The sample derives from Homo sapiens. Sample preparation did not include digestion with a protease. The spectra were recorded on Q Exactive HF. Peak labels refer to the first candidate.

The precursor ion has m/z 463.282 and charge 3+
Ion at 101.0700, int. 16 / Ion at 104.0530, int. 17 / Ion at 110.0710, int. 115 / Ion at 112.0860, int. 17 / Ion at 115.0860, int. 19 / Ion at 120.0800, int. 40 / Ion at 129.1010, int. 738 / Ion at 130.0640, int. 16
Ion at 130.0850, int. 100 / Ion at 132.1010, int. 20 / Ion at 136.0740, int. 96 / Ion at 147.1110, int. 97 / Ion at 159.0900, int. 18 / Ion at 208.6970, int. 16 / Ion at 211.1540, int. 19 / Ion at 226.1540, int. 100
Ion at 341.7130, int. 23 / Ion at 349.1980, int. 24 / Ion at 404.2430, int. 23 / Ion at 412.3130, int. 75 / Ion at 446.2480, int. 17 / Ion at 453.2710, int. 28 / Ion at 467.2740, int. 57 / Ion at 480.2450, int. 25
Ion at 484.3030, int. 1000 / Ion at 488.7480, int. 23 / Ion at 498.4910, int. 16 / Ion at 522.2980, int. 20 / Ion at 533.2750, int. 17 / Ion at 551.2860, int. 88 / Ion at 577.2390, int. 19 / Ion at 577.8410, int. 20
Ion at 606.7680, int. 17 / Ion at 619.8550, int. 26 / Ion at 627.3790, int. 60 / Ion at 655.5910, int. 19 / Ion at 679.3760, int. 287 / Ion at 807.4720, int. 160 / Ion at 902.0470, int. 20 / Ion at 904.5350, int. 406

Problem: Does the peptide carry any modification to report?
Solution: The answer is no.

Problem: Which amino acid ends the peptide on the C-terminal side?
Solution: Lysine [K].

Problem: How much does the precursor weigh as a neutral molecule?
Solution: Taking the proton mass 1.00728 off the m/z and then multiplying by 3 gives 1386.824 Da.

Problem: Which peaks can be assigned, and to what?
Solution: 104.0530 immonium M, 120.0800 b2-NH3^2+, 130.0850 y1-NH3, 147.1110 y1, 349.1980 y3, 404.2430 y7^2+, 467.2740 b4-NH3, 480.2450 y4, 484.3030 b4, 551.2860 y5, 627.3790 int(PKKAMA), 679.3760 y6, 807.4720 y7, 904.5350 y8

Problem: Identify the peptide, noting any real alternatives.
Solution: RVIDPKKAMAMK
Estimated confidence: 0.99
Alternatives: n/a

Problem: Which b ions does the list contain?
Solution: b4.

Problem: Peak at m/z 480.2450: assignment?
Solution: The peak at m/z 480.2450 is y4: the last 4 residues (MAMK), charge 1+.

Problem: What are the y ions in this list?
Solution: y1, y3, y4, y5, y6, y7 and y8.